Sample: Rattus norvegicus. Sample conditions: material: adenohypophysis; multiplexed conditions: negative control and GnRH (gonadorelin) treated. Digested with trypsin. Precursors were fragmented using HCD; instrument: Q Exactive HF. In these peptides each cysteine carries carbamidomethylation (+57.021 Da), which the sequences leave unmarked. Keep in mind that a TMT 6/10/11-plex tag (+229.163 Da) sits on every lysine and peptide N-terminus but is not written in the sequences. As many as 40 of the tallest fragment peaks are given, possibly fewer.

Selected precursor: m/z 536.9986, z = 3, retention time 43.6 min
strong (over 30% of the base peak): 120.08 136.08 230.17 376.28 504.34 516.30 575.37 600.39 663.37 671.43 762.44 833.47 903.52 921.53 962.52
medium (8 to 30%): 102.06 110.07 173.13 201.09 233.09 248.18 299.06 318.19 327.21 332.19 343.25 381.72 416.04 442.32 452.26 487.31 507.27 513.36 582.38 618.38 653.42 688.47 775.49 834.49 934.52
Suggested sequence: LVASAYSIAQK - 99%
Elemental formula: C68[13C]8H127N15[15N]2O20
Mass error: +5.4 ppm
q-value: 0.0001
Protein's organism: Rattus norvegicus
Order not shown by the fragments: none
Annotation: 136.08 imm. Y; 230.17 tag ion; 343.25 b1; 376.28 y1; 442.32 b2; 487.31 y2-NH3; 504.34 y2; 513.36 b3; 575.37 y3; 582.38 b4-H2O; 600.39 b4; 653.42 b5-H2O; 671.43 b5; 688.47 y4; 775.49 y5; 834.49 b6; 903.52 b7-H2O; 921.53 b7